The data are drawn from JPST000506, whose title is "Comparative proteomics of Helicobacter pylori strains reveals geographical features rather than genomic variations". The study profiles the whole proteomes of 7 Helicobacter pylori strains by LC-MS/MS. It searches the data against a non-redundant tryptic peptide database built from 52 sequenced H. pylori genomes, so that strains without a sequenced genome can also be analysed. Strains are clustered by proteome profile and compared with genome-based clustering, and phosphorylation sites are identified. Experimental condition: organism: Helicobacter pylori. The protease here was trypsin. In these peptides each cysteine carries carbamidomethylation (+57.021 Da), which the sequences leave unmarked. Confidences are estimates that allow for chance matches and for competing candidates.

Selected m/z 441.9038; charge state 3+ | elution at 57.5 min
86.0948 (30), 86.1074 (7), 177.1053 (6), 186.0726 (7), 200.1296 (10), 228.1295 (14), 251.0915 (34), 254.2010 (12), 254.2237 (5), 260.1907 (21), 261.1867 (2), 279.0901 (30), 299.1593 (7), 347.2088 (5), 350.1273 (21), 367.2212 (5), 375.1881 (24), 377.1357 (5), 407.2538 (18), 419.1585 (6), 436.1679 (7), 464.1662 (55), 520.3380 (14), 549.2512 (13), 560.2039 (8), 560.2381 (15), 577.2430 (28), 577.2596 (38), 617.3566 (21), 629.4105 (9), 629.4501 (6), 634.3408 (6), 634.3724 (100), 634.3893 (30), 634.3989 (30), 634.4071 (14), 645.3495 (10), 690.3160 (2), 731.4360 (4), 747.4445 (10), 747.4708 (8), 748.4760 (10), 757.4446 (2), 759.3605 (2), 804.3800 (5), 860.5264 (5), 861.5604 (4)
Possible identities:
1) DYANIINLFLK, highly likely
Modified residues: none | Monoisotopic mass: 1322.7234 Da | Error: -25.5 ppm | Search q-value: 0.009 | Stretches of unproven order: D1-I5, L8-K11
Interpreted peaks: 86.0948 (imm L/I), 560.2381 (b5-NH3+), 577.2596 (b5+), 617.3566 (y5-NH3+), 634.3893 (y5+), 747.4708 (y6+), 804.3800 (b7+)